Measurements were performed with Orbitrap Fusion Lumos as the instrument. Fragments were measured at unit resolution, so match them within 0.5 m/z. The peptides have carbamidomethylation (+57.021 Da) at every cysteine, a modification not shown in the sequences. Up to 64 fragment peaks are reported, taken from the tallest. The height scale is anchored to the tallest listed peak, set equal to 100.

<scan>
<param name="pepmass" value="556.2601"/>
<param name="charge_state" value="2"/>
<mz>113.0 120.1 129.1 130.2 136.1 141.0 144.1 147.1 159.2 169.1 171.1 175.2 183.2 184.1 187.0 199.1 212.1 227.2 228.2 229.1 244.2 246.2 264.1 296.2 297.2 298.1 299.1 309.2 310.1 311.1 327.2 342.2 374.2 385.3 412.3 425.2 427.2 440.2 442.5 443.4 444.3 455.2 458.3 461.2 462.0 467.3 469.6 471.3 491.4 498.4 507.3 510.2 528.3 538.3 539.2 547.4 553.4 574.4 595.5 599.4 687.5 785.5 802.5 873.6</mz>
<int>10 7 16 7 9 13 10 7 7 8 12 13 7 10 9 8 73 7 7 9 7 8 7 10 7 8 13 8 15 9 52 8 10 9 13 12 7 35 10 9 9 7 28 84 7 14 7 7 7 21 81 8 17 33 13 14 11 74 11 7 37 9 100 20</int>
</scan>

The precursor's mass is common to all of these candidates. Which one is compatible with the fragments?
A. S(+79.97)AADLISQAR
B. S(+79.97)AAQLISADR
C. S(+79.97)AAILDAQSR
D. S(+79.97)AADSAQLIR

Answer A: S(+79.97)AADLISQAR. Matched b and y ions stand at 11 for A, 4 for B, 5 for C and 6 for D.

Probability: 0.99
Matched peaks: 175.2 (y1); 212.1 (b3-H3PO4); 228.2 (y2-H2O); 229.1 (y2-NH3); 246.2 (y2); 310.1 (b3); 327.2 (b4-H3PO4); 374.2 (y3); 425.2 (b4); 440.2 (b5-H3PO4); 444.3 (y4-NH3); 461.2 (y4); 507.3 (precursor-H3PO4^2); 510.2 (a5); 538.3 (b5); 539.2 (b5 isotope); 547.4 (precursor-H2O^2); 553.4 (b6-H3PO4); 574.4 (y5); 687.5 (y6); 785.5 (y7-NH3); 802.5 (y7); 873.6 (y8)